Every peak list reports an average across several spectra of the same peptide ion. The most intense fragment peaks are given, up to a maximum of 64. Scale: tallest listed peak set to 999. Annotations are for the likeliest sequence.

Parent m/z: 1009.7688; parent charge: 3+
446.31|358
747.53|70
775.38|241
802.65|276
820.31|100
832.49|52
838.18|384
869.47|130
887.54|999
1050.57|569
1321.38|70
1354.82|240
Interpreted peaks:
  446.31 y4
  887.54 y8
  1050.57 y9
  775.38 b7
  802.65 b14^2
  838.18 b15^2
  869.47 y8-18
  747.53 a7
Candidates:
1. DHASQHVSDSM(ox)M(ox)MNAGFVYPENTPTTK - doubtful, 20%
2. DHASQHVSDSMM(ox)M(ox)NAGFVYPENTPTTK - doubtful, 20%
3. DHASQHVSDSM(ox)MM(ox)NAGFVYPENTPTTK - doubtful, 20%
The doubt is over which residue is modified.

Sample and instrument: Sample: Zea mays. For these spectra the fragmentation method was HCD. MS2 resolution: low (0.5 m/z tolerance).